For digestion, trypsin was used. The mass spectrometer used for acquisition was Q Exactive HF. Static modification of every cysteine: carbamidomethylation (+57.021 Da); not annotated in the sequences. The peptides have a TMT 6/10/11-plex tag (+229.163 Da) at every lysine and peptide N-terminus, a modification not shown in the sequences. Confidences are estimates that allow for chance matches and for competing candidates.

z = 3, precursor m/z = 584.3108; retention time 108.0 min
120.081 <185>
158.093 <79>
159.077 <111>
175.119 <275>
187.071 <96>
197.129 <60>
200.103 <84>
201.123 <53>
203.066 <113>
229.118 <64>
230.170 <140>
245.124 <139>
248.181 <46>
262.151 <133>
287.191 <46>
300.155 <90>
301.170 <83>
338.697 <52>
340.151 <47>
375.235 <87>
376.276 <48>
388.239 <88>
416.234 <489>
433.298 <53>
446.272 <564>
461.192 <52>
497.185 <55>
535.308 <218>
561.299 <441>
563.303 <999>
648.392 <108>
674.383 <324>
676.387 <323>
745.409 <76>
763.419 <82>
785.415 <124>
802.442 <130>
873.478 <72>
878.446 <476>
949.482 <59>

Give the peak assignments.
175.119,y1
262.151,y2
375.235,y3
446.272,y4
561.299,y5
674.383,y6
802.442,y7
873.478,y8
287.191,b1
416.234,b2
563.303,b3
676.387,b4
763.419,b5
878.446,b6
949.482,b7
158.093,y1-NH3
245.124,y2-NH3
785.415,y7-NH3
745.409,b5-H2O
388.239,a2
535.308,a3
648.392,a4
159.077,DA-CO internal
187.071,DA internal
200.103,AQ internal
201.123,LS internal
203.066,SD internal
229.118,LD internal
300.155,LDA internal
120.081,immonium F
230.170,cleaved tag

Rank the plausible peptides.
#1 GEFLSDAQLDALSR - 0.99

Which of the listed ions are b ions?
b1, b2, b3, b4, b5, b6 and b7.

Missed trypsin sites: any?
Zero.

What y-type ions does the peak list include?
y1, y2, y3, y4, y5, y6, y7 and y8.